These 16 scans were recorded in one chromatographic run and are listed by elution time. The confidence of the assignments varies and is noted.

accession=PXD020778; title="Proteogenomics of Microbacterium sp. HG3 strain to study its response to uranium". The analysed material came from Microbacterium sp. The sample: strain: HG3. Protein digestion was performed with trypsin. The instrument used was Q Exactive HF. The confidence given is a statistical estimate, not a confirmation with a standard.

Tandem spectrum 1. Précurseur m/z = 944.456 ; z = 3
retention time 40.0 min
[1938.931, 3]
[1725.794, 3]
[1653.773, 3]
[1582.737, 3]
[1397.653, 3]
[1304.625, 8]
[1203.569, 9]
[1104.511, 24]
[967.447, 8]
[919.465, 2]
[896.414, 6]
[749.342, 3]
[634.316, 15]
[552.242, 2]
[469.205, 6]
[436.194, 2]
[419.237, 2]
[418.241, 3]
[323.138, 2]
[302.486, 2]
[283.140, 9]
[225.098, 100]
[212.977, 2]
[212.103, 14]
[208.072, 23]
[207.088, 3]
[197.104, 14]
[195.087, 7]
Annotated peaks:
418.241	y4
634.316	y6
749.342	y7
896.414	y8
967.447	y9
1104.511	y10
1203.569	y11
1397.653	y13
1582.737	y15
1653.773	y16
1938.931	y19
225.098	b2
436.194	b4
207.088	b2-H2O
197.104	a2
195.087	int GH
212.103	int PN
283.140	int PNA
469.205	int PNAGE
ID: SHPNAGETVTLAANAGHVHAFDSESGVR
Estimated probability: 99%
Molecular formula: C119H183N39O42 | Share of listed intensity explained: 84%

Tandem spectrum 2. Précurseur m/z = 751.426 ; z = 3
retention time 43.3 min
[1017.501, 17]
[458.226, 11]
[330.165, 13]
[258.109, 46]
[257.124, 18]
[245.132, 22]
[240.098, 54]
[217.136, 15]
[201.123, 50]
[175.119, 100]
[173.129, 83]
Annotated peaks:
175.119	y1
201.123	b2
330.165	b3
458.226	b4
173.129	a2
240.098	int EQ-H2O
257.124	int QQ
258.109	int EQ
ID: SIEQQPSLPPVLRPANPPRR
Estimated probability: 60%

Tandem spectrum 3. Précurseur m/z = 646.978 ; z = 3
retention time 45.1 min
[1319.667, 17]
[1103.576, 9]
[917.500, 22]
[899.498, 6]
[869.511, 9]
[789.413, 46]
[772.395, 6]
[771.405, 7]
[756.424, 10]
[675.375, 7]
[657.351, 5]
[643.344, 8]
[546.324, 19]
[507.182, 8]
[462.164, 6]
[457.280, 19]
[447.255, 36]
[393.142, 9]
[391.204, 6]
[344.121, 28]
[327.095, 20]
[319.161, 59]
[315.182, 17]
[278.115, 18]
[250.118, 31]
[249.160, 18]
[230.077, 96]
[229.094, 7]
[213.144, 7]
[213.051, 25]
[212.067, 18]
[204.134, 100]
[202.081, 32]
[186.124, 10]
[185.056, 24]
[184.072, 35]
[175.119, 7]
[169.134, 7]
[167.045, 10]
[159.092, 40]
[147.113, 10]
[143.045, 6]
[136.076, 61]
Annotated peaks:
147.113	y1
204.134	y2
319.161	y3
447.255	y4
546.324	y5
675.375	y6
789.413	y7
917.500	y8
1103.576	y9
1319.667	y11
230.077	b2
344.121	b3
507.182	b4
186.124	y2-H2O
657.351	y6-H2O
771.405	y7-H2O
772.395	y7-NH3
899.498	y8-H2O
212.067	b2-H2O
213.051	b2-NH3
327.095	b3-NH3
202.081	a2
250.118	int NY-CO
278.115	int NY
315.182	int WK
393.142	int DNY
136.076	imm. Y
159.092	imm. W
ID: NDNYLSEWKNEVKDGK
Estimated probability: 99%
Molecular formula: C84H127N23O30 | Share of listed intensity explained: 81%
Probably co-isolated: NNPVLIGEPGVGK (2+, m/z 647.36): b2 229.094, y5 457.280, y7 643.344, y8 756.424, y9 869.511

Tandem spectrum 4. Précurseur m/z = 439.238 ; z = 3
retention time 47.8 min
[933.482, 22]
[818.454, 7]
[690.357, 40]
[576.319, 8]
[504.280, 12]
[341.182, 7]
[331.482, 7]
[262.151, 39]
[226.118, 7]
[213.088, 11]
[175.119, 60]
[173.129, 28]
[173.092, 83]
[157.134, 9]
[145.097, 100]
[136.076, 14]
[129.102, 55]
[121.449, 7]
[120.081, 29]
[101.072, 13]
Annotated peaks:
175.119	y1
262.151	y2
504.280	y4
690.357	y5
818.454	y6
933.482	y7
173.092	b2
145.097	a2
213.088	int PD
341.182	int PDK
ID: TALPDKWLESR
Estimated probability: 99%
Molecular formula: C59H94N16O18 | Share of listed intensity explained: 68%

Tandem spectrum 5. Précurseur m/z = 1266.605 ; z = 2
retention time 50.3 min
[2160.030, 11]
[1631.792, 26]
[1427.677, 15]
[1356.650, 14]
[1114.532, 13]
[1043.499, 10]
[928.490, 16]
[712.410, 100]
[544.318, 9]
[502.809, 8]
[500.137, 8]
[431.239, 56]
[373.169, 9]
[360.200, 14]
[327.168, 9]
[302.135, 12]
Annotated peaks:
360.200	y3
431.239	y4
544.318	y5
712.410	y7
928.490	y9
1043.499	y10
1114.532	y11
1356.650	y13
1427.677	y14
1631.792	y16
2160.030	y22
302.135	b3
373.169	b4
327.168	int PAGT
ID: TAEAPAGTTTGFANQADTDPAIAANR
Estimated probability: 90%
Molecular formula: C105H166N32O41 | Share of listed intensity explained: 95%

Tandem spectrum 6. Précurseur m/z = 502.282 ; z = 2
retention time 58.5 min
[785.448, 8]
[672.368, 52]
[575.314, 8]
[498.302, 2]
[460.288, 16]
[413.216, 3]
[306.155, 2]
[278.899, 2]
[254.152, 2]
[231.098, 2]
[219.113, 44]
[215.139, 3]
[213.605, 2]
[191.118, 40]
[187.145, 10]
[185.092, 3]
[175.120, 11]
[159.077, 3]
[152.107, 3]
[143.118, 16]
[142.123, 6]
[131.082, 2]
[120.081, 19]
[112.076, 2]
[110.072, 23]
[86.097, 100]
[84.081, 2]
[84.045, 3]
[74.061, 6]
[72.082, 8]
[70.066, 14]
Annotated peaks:
175.120	y1
460.288	y4
575.314	y5
672.368	y6
785.448	y7
219.113	b2
191.118	a2
187.145	int TL-CO
215.139	int TL
70.066	imm. P
74.061	imm. T
86.097	imm. L/I
120.081	imm. F
ID: AFLPDATLR
Estimated probability: 70%
Other possibilities: AFLPDATIR, 30%
The I/L forms fit the peaks equally well.

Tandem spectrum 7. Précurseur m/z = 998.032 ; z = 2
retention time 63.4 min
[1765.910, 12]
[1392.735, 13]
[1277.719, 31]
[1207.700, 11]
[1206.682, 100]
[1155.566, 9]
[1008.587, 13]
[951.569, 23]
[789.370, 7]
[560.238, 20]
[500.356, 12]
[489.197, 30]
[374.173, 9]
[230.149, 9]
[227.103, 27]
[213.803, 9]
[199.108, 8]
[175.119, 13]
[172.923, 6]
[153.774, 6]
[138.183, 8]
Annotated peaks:
175.119	y1
500.356	y4
951.569	y9
1008.587	y10
1206.682	y12
1277.719	y13
1392.735	y14
1765.910	y17
230.149	b2
789.370	b7
199.108	int PT
227.103	int PE
374.173	int PEF
489.197	int PEFD
560.238	int PEFDA
ID: TKPEFDAPTGPAPADLVIR
Estimated probability: 90%
Molecular formula: C90H143N23O28 | Share of listed intensity explained: 87%

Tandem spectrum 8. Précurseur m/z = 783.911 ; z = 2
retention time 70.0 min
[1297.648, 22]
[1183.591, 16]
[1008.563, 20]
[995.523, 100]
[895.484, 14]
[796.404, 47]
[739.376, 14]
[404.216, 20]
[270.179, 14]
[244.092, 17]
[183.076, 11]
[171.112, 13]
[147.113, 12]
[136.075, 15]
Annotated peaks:
147.113	y1
404.216	y4
995.523	y9
1183.591	y11
1297.648	y12
171.112	b2
270.179	b3
ID: LGVNSTPTFFVAGEK
Estimated probability: 90%
Molecular formula: C72H111N17O22 | Share of listed intensity explained: 59%

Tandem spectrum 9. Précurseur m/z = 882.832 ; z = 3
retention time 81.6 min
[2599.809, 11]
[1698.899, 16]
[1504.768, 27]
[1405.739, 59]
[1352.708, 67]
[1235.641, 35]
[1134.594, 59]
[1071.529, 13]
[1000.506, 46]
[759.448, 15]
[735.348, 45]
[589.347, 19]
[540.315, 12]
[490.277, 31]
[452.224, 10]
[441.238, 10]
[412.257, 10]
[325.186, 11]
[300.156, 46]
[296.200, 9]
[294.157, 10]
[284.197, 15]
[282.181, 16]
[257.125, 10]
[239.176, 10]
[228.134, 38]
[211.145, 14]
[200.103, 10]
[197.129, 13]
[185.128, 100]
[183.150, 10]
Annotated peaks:
452.224	y4
1134.594	y11
1235.641	y12
1405.739	y14
1698.899	y17
185.128	b2
284.197	b3
412.257	b4
540.315	b6
228.134	int LGG
257.125	int QAG
294.157	int VGH
296.200	int PVV
490.277	int PVVGH
589.347	int PVVGHV
ID: ALVQAGIPVVGHVGLTPQTATALGGYR
Estimated probability: 90%
Molecular formula: C119H196N34O34 | Share of listed intensity explained: 54%

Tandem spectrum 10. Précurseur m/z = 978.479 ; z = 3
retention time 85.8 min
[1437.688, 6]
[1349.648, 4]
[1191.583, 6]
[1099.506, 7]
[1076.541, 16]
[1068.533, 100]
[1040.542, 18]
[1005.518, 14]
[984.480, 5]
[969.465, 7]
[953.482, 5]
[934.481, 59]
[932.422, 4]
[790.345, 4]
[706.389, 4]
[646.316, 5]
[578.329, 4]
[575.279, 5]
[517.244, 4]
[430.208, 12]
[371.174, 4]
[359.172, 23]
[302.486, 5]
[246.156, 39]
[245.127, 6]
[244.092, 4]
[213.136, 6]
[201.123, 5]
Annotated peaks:
578.329	y6
706.389	y8
934.481	y10
1005.518	y11
1191.583	y13
1349.648	y15
244.092	b2
969.465	b8
1068.533	b9
201.123	y2-NH3
1040.542	a9
245.127	int PF
359.172	int PFN
371.174	int AAPM
430.208	int PFNA
517.244	int PFNAS
ID: DQETREPLVPFNASGTDAAPMGAFAAAAK
Estimated probability: 90%
Molecular formula: C127H197N35O43S | Share of listed intensity explained: 72%

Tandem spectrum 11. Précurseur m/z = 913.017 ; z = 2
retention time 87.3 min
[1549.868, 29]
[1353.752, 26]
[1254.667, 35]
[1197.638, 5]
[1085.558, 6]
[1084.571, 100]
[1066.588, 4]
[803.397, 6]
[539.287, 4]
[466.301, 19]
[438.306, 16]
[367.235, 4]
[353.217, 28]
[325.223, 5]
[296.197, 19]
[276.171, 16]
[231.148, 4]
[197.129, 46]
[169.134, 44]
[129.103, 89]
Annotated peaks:
539.287	y5
803.397	y7
1084.571	y10
1197.638	y11
1254.667	y12
1353.752	y13
1549.868	y15
276.171	b2
129.103	y1-H2O
169.134	int PV-CO
197.129	int PV
296.197	int PVV
325.223	int KPV
353.217	int PVVG
367.235	int VGLP
466.301	int PVVGL
ID: FKPVVGLPLATYFSGTK
Estimated probability: 90%
Molecular formula: C89H137N19O22 | Share of listed intensity explained: 94% | Source protein: Glycerol kinase GlpK (glpK, A0ACD4B1M4) | Location: 123-139

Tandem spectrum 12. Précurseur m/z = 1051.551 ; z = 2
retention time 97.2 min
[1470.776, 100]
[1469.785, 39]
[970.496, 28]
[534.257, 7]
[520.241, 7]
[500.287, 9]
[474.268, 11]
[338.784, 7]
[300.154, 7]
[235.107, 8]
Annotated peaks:
474.268	y4
970.496	y10
1469.785	y15
235.107	b2
534.257	b5
300.154	int IAD
500.287	int PGFVV
ID: YAIADVPGFVVPGGAVDVEAR
Estimated probability: 90%
Molecular formula: C96H148N24O29 | Share of listed intensity explained: 49%

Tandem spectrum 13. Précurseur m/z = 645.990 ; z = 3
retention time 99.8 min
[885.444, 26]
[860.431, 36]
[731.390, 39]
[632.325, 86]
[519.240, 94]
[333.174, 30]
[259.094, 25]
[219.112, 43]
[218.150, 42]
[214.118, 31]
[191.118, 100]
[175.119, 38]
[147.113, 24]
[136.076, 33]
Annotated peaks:
147.113	y1
218.150	y2
333.174	y3
519.240	y5
632.325	y6
731.390	y7
860.431	y8
219.112	b2
191.118	a2
259.094	int EE
ID: AFATSDVALAEEVIADDAK
Estimated probability: 90%
Molecular formula: C84H134N20O32 | Share of listed intensity explained: 80%

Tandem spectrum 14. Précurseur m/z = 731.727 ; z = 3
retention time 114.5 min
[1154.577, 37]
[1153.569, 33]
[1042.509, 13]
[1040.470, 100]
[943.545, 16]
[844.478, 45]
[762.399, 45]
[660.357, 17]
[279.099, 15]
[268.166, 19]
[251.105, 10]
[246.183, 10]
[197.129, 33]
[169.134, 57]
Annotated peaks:
246.183	y2
660.357	y6
844.478	y8
943.545	y9
762.399	b6
1153.569	b9
169.134	int PV-CO
197.129	int PV
268.166	int PVA
279.099	int DY
1154.577	b9 M+1
ID: RFVMIDYDLPVALLDDAVK
Estimated probability: 90%
Molecular formula: C101H161N23O29S | Share of listed intensity explained: 73% | Source protein: ATP phosphoribosyltransferase (hisG, A0AAJ5VED9) | Location: 207-225

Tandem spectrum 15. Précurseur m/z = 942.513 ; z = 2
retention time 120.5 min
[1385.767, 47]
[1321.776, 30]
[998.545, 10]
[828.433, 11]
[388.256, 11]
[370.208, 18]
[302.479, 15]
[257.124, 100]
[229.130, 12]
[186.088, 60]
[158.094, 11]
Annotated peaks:
388.256	y3
1385.767	y12
186.088	b2
257.124	b3
370.208	b4
1321.776	y12-CH4SO
158.094	a2
229.130	a3
ID: NAAIEPEIM[Oxidation]DLIAVLQK
Estimated probability: 90%
Molecular formula: C83H142N20O27S | Share of listed intensity explained: 89%

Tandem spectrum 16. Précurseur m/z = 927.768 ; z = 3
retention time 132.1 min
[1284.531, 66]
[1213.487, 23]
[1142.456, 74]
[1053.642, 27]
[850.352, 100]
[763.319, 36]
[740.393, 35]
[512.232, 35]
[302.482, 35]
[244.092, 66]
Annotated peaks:
763.319	y7
850.352	y8
1142.456	y10
1213.487	y11
1284.531	y12
244.092	b2
740.393	b7
512.232	int PAVED
ID: DQVGQLVPAVEDFVAAYESGDDETAR
Estimated probability: 90%
Molecular formula: C119H181N31O46 | Share of listed intensity explained: 88%